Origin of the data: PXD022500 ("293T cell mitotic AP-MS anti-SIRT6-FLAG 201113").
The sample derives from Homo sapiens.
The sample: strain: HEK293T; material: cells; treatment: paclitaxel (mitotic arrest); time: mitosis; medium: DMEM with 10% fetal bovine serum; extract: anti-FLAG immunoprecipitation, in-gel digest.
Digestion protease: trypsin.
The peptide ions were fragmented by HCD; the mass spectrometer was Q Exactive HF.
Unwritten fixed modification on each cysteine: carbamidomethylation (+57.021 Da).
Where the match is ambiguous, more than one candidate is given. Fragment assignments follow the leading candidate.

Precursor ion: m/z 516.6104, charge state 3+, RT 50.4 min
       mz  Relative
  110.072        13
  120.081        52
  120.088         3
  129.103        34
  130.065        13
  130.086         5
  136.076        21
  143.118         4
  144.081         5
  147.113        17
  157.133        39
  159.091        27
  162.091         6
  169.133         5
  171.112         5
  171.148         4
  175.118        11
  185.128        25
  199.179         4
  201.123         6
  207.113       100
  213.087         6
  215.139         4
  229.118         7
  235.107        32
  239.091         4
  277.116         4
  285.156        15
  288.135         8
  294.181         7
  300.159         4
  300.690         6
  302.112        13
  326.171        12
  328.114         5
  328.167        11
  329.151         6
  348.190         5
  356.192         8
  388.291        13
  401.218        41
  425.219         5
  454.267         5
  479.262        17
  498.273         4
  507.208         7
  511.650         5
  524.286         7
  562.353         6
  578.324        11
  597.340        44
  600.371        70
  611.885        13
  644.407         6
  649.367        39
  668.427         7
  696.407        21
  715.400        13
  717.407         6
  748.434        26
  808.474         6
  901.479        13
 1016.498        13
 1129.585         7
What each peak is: 147.113 is y1 +K | 388.291 is y3 +LK | 600.371 is y5 +PD | 300.690 is y5(2+) | 715.400 is y6 +D | 901.479 is y7 +W | 1016.498 is y8 +D | 1129.585 is y9 +L | 235.107 is b2 +SF | 348.190 is b3 +L | 129.103 is y1-18 | 130.086 is y1-17 | 401.218 is b4-18 | 207.113 is a2 | 157.133 is int LA-28 | 185.128 is int LA | 201.123 is int LD-28 | 213.087 is int DP | 229.118 is int LD | 302.112 is int DW | 326.171 is int PDL | 328.114 is int DPD | 454.267 is int PDLK | 120.081 is Imm-F | 159.091 is Imm-W
Match: SFLALDWDPDLKK
P(correct): 0.99
Monoisotopic mass: 1546.8031 Da
Precursor error: +4.0 ppm
Intensity explained: 59%
Cleavages seen: 9 of 12
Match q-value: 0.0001
Organism: Homo sapiens